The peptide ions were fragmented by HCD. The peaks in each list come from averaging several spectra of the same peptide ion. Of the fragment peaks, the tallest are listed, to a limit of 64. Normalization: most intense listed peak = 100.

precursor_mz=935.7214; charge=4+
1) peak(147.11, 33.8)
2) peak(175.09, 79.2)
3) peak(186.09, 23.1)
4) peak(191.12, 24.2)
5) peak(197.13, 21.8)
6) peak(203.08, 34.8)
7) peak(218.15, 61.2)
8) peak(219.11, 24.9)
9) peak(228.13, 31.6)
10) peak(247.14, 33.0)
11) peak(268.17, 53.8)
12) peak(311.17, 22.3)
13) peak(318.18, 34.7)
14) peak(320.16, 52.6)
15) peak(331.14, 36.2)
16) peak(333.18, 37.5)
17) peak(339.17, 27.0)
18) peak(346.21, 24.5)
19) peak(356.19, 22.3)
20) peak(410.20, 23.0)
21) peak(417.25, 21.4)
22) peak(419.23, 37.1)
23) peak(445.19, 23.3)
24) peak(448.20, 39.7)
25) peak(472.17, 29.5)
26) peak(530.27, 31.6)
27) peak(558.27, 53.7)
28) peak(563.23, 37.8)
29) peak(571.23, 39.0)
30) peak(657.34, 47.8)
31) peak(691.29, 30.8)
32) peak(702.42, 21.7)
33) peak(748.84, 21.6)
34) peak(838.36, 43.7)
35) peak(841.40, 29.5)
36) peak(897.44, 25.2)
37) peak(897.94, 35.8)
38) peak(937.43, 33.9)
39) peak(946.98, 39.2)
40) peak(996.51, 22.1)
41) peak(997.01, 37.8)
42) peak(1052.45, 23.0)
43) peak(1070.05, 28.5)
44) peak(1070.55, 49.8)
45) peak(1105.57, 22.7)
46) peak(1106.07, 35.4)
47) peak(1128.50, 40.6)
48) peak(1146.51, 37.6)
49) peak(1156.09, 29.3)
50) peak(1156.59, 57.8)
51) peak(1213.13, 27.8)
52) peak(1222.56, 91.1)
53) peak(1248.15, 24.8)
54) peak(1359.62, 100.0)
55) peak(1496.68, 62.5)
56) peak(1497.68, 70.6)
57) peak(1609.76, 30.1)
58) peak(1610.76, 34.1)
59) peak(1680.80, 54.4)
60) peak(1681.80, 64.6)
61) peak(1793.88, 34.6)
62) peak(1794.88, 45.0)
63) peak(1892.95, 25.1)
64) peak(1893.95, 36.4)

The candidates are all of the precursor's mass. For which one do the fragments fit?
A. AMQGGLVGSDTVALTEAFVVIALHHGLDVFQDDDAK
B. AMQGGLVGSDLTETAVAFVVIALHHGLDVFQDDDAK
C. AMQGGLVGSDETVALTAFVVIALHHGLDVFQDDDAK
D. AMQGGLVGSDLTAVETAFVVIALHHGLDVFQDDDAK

C fits best. Ion types: b and y; matched: 27 for A, 27 for B, 30 for C and 28 for D.

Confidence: 0.99
What each peak is: {"y12": 1359.62, "y11": 1222.56, "a2": 175.09, "y13 13C": 1497.68, "y15 13C": 1681.80, "y13": 1496.68, "y2": 218.15, "y21^2+ 13C": 1156.59, "y15": 1680.80, "b6": 558.27, "internal TAF": 320.16, "y19^2+ 13C": 1070.55, "b7": 657.34, "y16 13C": 1794.88, "y7": 838.36, "b12-18": 1128.50, "y4": 448.20, "y17^2+": 946.98, "y5": 563.23, "y18^2+ 13C": 997.01, "b12": 1146.51, "y3": 333.18, "internal TAFV": 419.23, "y17 13C": 1893.95, "b3": 331.14, "y16^2+ 13C": 897.94, "y20^2+ 13C": 1106.07, "b2": 203.08, "internal AFV": 318.18, "y16": 1793.88, "y14 13C": 1610.76, "y8": 937.43, "y1": 147.11, "internal FV": 247.14, "a6": 530.27, "internal GGL": 228.13, "y6": 691.29, "y14": 1609.76, "y21^2+": 1156.09, "y19^2+": 1070.05, "y16^2+": 897.44, "y17": 1892.95, "internal AF": 219.11, "y23^2+": 1248.15, "internal FVV": 346.21, "internal AF-28": 191.12, "b5": 445.19, "internal QG": 186.09, "y9": 1052.45, "y20^2+": 1105.57, "internal QGGL": 356.19, "y18^2+": 996.51, "y13^2+": 748.84, "internal AFVV": 417.25}